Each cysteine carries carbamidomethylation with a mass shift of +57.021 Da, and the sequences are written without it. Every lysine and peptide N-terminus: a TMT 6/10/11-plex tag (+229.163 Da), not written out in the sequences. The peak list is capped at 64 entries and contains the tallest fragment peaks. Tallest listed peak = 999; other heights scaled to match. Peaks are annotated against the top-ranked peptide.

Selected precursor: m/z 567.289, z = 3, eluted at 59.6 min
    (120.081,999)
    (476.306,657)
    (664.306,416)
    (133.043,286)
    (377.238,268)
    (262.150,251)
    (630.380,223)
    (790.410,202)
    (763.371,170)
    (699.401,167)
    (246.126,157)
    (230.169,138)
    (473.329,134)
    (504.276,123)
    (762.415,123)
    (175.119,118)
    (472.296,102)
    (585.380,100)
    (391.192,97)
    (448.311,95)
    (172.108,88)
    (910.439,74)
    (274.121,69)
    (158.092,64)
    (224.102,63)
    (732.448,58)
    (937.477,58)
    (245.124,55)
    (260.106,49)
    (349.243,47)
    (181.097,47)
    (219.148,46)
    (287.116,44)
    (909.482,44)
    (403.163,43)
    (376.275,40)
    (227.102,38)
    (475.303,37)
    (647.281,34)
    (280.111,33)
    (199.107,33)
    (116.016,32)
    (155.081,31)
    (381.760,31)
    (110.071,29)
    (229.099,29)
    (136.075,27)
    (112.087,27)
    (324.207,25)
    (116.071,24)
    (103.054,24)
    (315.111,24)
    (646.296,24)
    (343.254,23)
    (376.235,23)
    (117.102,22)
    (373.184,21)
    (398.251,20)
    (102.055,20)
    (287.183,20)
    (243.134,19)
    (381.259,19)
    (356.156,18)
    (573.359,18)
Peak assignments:
175.119  y1 +R
262.150  y2 +S
391.192  y3 +E
504.276  y4 +L
664.306  y5 +C
763.371  y6 +V
910.439  y7 +F
377.238  b1 +F
476.306  b2 +V
573.359  b3 +P
630.380  b4 +G
790.410  b5 +C
937.477  b6 +F
158.092  y1-NH3
245.124  y2-NH3
373.184  y3-H2O
646.296  y5-H2O
647.281  y5-NH3
349.243  a1
448.311  a2
762.415  a5
909.482  a6
155.081  int(PG)
243.134  int(LE)
246.126  int(CL-CO)
260.106  int(VC)
274.121  int(CL)
315.111  int(PGC)
403.163  int(CLE)
102.055  imm(E)
112.087  imm(R-NH3)
120.081  imm(F)
133.043  imm(C(cam))
230.169  tag ion
Proposed sequence: FVPGCFVCLESR
Match confidence: 99%
Other possibilities: -
Elemental formula: C73[13C]4H119N18[15N]O20S2
Monoisotopic mass: 1698.8425 Da
Backbone bonds with an ion: 11 of 11
Protein: CUB domain-containing protein 1 (CDCP1, Q9H5V8)
Organism: Homo sapiens
Measured neutral mass: 1698.845 Da
Order taken from the database: none

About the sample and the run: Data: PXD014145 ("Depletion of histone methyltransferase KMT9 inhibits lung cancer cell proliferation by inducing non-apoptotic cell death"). The specimen is from Homo sapiens. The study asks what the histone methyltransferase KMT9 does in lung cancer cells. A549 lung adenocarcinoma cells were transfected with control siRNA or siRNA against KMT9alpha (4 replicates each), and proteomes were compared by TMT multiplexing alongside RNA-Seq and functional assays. Cells lysed in RapiGest/HEPES, reduced (DTT), alkylated (iodoacetamide), two-step trypsin digestion, iST desalting, TMT-10plex labelling, high-pH reversed-phase fractionation; nanoLC C18 on Q Exactive Plus, DDA top-10. Recorded for this sample: strain: A549; material: cells; time: 3 days after transfection; medium: DMEM with 10% fetal calf serum; mixed conditions: siControl and siKMT9alpha knock-down, 4 replicates each. Digestion was done with trypsin. Fragmentation used: HCD.